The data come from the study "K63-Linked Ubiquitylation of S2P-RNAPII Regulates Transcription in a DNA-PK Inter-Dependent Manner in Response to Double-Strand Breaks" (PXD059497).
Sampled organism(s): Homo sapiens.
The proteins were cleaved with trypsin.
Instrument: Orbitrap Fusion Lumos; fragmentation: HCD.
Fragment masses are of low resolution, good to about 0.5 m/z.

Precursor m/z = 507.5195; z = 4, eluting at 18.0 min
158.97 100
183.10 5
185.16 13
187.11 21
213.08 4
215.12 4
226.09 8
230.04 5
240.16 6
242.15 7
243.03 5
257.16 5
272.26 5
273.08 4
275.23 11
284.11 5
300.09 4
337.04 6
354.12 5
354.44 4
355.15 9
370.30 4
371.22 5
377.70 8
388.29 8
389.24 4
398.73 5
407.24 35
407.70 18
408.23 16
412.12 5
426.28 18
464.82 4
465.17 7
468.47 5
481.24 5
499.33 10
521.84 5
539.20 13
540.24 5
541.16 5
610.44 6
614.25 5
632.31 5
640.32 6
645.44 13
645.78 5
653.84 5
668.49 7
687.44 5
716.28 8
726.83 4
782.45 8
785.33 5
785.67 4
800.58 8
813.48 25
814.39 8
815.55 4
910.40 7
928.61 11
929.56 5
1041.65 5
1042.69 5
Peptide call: DAENQKNWLDPAKEIKK (99%)
Mods: none | Chemical formula: C89H143N25O29 | Error: +0.3 ppm | Share of listed intensity explained: 47% | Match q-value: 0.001 | Protein: Band 4.1-like protein 3 (EPB41L3, Q9Y2J2) | Location: 157-173 | Observed mass: 2026.049 Da
Peak labels:
mz,ion
158.97,imm. W
187.11,b2+
275.23,y2+
370.30,y3-H2O+
388.29,y3+
407.24,y7++
412.12,b4-H2O+
464.82,y8++
499.33,y4-H2O+
645.44,y5+
782.45,b7-H2O+
813.48,y7+
814.39,y7+ 13C
928.61,y8+
929.56,y8+ 13C
1041.65,y9+